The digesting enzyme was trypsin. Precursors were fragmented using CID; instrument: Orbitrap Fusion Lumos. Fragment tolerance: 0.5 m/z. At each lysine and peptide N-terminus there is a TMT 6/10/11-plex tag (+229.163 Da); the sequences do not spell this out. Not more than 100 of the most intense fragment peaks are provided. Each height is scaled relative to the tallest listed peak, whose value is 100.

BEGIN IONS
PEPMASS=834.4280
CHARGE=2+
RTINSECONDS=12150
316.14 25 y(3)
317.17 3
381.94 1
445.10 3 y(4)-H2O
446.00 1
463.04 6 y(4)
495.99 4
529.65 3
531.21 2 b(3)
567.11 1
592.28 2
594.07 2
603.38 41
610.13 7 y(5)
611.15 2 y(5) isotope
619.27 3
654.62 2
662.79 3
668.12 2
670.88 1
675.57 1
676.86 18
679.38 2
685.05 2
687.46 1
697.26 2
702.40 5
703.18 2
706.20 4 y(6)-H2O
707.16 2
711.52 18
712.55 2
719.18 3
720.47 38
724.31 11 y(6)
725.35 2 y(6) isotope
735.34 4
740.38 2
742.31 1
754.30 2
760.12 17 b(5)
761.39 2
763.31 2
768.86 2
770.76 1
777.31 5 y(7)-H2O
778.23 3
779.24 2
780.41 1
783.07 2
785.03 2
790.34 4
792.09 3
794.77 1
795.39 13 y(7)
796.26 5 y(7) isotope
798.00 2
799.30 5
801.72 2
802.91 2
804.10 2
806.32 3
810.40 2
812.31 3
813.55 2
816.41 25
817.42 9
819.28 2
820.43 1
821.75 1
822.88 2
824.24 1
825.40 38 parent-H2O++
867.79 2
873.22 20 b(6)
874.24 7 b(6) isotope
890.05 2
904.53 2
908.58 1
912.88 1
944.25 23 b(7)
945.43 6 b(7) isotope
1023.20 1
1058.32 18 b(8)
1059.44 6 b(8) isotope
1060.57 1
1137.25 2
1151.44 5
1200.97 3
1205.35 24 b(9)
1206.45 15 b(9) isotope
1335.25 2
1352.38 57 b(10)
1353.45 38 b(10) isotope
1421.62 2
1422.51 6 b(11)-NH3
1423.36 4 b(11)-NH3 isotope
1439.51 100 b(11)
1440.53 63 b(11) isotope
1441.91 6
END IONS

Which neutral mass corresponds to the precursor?
1666.841 Da, the result of (m/z minus 1.00728) times 2.

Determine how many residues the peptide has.
Its length is 13 residues.

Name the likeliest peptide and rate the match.
ATENDIANFFSPL, 0.99

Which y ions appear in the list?
y3, y4, y5, y6 and y7.

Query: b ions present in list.
b3, b5, b6, b7, b8, b9, b10 and b11.

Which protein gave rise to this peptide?
Heterogeneous nuclear ribonucleoprotein H3 (HNRNPH3, P31942), residues 206 to 218.

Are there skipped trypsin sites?
Missed sites: 0.